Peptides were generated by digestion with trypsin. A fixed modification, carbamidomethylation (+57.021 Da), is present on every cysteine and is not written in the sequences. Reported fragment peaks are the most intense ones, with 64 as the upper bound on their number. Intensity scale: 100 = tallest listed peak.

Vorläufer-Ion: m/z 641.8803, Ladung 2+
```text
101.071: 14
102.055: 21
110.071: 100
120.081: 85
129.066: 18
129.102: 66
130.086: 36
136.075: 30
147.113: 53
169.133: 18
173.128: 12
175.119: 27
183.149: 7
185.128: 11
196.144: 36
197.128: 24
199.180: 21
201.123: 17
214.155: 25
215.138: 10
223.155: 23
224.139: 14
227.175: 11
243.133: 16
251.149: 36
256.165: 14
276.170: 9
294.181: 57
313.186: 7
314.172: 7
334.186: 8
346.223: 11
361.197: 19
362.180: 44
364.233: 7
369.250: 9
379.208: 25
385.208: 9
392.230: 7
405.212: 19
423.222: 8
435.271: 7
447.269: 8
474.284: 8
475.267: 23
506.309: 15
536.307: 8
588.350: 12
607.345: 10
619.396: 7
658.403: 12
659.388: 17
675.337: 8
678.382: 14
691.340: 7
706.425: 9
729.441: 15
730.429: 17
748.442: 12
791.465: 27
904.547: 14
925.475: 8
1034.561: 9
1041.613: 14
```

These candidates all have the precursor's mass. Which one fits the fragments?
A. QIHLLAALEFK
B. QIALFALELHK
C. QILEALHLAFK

Answer: A
b and y ion matches: 10 for A, 3 for B and 3 for C.

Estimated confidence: near certain, 99%
Fragment annotation:
- a1, 101.07
- immonium E, 102.06
- immonium H, 110.07
- immonium F, 120.08
- y1-H2O, 129.10
- y1-NH3, 130.09
- y1, 147.11
- LA internal, 185.13
- LL-CO internal, 199.18
- a2, 214.16
- LE-CO internal, 215.14
- IH-CO internal, 223.16
- b2-H2O, 224.14
- LL internal, 227.18
- LE internal, 243.13
- IH internal, 251.15
- LAA internal, 256.17
- y2-H2O, 276.17
- y2, 294.18
- ALE internal, 314.17
- b3-H2O, 361.20
- b3-NH3, 362.18
- IHL internal, 364.23
- LLAA internal, 369.25
- b3, 379.21
- AALE internal, 385.21
- y3-H2O, 405.21
- y3, 423.22
- HLLA internal, 435.27
- b4-H2O, 474.28
- b4-NH3, 475.27
- y4, 536.31
- b5-NH3, 588.35
- y5, 607.35
- b6-H2O, 658.40
- b6-NH3, 659.39
- y6, 678.38
- b7-H2O, 729.44
- b7-NH3, 730.43
- y7, 791.47
- y8, 904.55
- y9, 1041.61